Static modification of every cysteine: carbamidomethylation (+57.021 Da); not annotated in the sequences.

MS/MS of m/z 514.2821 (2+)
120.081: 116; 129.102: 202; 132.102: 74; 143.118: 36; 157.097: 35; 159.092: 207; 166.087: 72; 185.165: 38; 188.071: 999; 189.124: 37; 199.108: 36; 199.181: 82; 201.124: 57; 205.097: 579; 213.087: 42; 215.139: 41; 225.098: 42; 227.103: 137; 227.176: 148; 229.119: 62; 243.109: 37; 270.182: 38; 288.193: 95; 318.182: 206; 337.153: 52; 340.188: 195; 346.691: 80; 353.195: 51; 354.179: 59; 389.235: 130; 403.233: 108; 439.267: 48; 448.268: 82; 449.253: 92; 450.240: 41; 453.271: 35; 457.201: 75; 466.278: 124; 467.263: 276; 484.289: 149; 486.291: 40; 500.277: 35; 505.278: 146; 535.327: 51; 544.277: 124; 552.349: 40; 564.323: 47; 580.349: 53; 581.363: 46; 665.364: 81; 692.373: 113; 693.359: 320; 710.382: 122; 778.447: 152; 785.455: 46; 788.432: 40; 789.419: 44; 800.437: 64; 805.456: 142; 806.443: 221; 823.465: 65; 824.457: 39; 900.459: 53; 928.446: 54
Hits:
* QNKLPELW (confident, 99%)
Modifications: none
Elemental formula: C48H74N12O13
Calculated monoisotopic mass: 1026.5498 Da
Mass error: -0.2 ppm
Intensity explained: 51%
Measured neutral mass: 1026.550 Da
Order not shown by the fragments: Q1-N2, K3-L4, P5-E6
Labelled peaks:
120.081: 116 unassigned; 129.102: 202 unassigned; 132.102: 74 unassigned; 143.118: 36 unassigned; 157.097: 35 unassigned; 159.092: 207 Imm-W; 166.087: 72 unassigned; 185.165: 38 unassigned; 188.071: 999 unassigned; 189.124: 37 unassigned; 199.108: 36 internal PE-CO; 199.181: 82 unassigned; 201.124: 57 unassigned; 205.097: 579 y1; 213.087: 42 unassigned; 215.139: 41 unassigned; 225.098: 42 b2-H2O; 227.103: 137 internal PE; 227.176: 148 unassigned; 229.119: 62 unassigned; 243.109: 37 b2; 270.182: 38 unassigned; 288.193: 95 unassigned; 318.182: 206 y2; 337.153: 52 unassigned; 340.188: 195 internal LPE; 346.691: 80 b6-H2O++; 353.195: 51 b3-H2O; 354.179: 59 b3-NH3; 389.235: 130 unassigned; 403.233: 108 b7-H2O++; 439.267: 48 unassigned; 448.268: 82 unassigned; 449.253: 92 unassigned; 450.240: 41 unassigned; 453.271: 35 internal LPEL; 457.201: 75 unassigned; 466.278: 124 b4-H2O; 467.263: 276 b4-NH3; 484.289: 149 b4; 486.291: 40 unassigned; 500.277: 35 unassigned; 505.278: 146 p-H2O++; 535.327: 51 unassigned; 544.277: 124 y4; 552.349: 40 unassigned; 564.323: 47 unassigned; 580.349: 53 unassigned; 581.363: 46 unassigned; 665.364: 81 unassigned; 692.373: 113 b6-H2O; 693.359: 320 b6-NH3; 710.382: 122 b6; 778.447: 152 unassigned; 785.455: 46 y6; 788.432: 40 unassigned; 789.419: 44 unassigned; 800.437: 64 unassigned; 805.456: 142 b7-H2O; 806.443: 221 b7-NH3; 823.465: 65 b7; 824.457: 39 unassigned; 900.459: 53 unassigned; 928.446: 54 unassigned

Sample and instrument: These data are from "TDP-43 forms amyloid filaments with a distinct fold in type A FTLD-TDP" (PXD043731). The sample under study is from Homo sapiens. Protease used: chymotrypsin. These are HCD spectra acquired on Orbitrap Eclipse.